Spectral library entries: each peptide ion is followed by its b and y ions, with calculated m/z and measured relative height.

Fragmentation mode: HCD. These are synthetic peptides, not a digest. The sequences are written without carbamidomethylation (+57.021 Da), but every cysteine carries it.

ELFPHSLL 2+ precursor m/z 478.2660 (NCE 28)
132.102, 380 y1
243.134, 210 b2
357.203, 210 y6++
469.277, 270 y4
566.330, 999 y5
713.398, 519 y6
824.430, 50 b7

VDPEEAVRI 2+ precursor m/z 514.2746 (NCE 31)
215.103, 90 b2
288.203, 30 y2
387.271, 40 y3
407.227, 999 y7++
458.309, 110 y4
464.740, 30 y8++
587.351, 360 y5
716.394, 350 y6
813.446, 420 y7
928.473, 50 y8

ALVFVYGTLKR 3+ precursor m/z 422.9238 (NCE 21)
175.119, 20 y1
185.128, 310 b2
284.197, 50 b3
369.219, 100 y6++
418.753, 220 y7++
492.287, 679 y8++
517.346, 10 y4
541.821, 999 y9++
574.367, 110 y5
598.364, 50 y10++
737.430, 210 y6
836.499, 100 y7

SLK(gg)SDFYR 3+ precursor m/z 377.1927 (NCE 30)
175.119, 350 y1
201.123, 220 b2
222.134, 30 b3++
243.129, 20 y3++
338.182, 619 y2
443.261, 80 b3
465.227, 60 y6++
485.251, 839 y3
600.278, 430 y4
687.310, 999 y5
929.448, 20 y6

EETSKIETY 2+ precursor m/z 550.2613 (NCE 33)
182.081, 999 y1
259.092, 180 b2
283.129, 509 y2
360.140, 20 b3
421.219, 20 y7++
447.172, 10 b4
525.255, 10 y4
575.267, 20 b5
653.350, 160 y5
688.351, 50 b6
740.383, 180 y6
817.394, 60 b7
841.430, 220 y7
918.441, 30 b8
970.473, 20 y8

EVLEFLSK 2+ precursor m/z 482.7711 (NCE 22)
147.113, 70 y1
229.118, 210 b2
234.145, 340 y2
342.202, 20 b3
347.229, 280 y3
368.716, 729 y6++
418.250, 30 y7++
494.297, 999 y4
623.340, 869 y5
736.424, 879 y6
835.492, 20 y7

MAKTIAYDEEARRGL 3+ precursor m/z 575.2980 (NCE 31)
132.102, 10 y1
203.085, 50 b2
286.685, 40 y5++
331.180, 40 b3
351.206, 20 y6++
415.728, 150 y7++
432.228, 60 b4
554.773, 50 y9++
590.291, 280 y10++
616.349, 10 b6
646.833, 400 y11++
697.357, 999 y12++
761.405, 420 y13++
796.923, 310 y14++
830.448, 20 y7
894.439, 20 b8

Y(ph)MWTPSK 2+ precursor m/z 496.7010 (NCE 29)
147.113, 140 y1
234.145, 130 y2
331.198, 999 y3
375.077, 150 b2
375.186, 10 y6++
432.245, 460 y4
561.157, 220 b3
618.325, 589 y5
662.204, 50 b4
749.365, 110 y6